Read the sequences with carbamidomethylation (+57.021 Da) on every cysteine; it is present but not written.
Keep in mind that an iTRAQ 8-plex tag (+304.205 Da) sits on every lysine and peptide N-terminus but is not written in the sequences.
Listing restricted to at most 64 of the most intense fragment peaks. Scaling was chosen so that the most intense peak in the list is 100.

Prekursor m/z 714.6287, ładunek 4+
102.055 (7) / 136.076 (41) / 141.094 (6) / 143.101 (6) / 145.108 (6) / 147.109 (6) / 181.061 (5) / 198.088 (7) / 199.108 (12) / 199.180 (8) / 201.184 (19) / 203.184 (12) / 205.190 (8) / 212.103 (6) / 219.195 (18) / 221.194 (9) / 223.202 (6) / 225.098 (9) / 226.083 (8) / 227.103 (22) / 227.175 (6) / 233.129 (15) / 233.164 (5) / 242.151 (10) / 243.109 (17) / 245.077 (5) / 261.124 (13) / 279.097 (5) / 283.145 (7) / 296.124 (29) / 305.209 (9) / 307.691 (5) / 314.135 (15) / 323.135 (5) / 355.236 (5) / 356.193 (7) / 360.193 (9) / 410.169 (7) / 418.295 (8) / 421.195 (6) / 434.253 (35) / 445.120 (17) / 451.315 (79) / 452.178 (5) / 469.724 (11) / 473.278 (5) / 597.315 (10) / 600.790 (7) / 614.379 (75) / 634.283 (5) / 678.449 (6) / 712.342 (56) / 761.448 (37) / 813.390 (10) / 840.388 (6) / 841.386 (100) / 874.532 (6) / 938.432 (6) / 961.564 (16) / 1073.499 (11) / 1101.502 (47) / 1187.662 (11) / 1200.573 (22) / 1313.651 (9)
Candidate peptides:
1. EYDEPYVLLQNPESLFYK - 0.99
Molecular formula: C120[13C]14H199N27[15N]2O39
Bonds covered: 14 of 17
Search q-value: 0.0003
Source protein: ATP-binding cassette subfamily C member 4 (Abcc4, F1M3J4)
Observed mass: 2854.486 Da
Annotation: 841.386: b4; 451.315: y1; 614.379: y2; 712.342: b3; 1101.502: b6; 136.076: Imm-Y; 761.448: y3; 434.253: b1; 296.124: int PES-H2O; 1200.573: b7; 227.103: int EP; 243.109: int QN; 961.564: y5; 314.135: int PES; 233.129: int PY-CO; 261.124: int PY; 199.108: int EP-CO; 1073.499: a6; 1187.662: y7; 813.390: a4; 242.151: int LQ; 597.315: b2; 360.193: int PYV; 1313.651: b8; 305.209: tag ion; 199.180: int LL-CO; 102.055: Imm-E; 356.193: int LQN; 874.532: y4; 227.175: int LL; 938.432: b5; 212.103: int NP; 307.691: y2^2; 279.097: int YD; 245.077: int DE; 355.236: int LLQ; 473.278: int PYVL

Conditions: The sample under study is from Rattus rattus. Sample conditions: material: INS-1E insulinoma cells; strain: INS-1E. Digestion: trypsin. Instrument: LTQ Orbitrap Velos (fragmentation by HCD).